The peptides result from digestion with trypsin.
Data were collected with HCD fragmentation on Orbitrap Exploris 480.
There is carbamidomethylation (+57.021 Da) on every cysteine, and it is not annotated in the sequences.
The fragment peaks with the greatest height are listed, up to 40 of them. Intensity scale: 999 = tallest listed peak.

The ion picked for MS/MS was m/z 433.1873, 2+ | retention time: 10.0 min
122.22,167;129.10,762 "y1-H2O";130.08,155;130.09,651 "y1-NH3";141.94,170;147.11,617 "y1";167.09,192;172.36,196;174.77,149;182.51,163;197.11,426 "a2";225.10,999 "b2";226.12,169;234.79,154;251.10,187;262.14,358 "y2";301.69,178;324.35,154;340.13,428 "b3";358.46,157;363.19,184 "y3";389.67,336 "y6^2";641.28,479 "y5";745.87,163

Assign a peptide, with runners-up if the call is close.
* SHDYTDK - 0.99

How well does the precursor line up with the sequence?
Calc. m/z 433.1880, error -1.5 ppm.

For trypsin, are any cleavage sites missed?
Zero missed sites.

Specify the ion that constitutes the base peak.
That peak, m/z 225.10, is b2: the first 2 residues (SH), charge 1+.

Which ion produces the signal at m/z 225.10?
It is b2 at m/z 225.10: the first 2 residues (SH), charge 1+.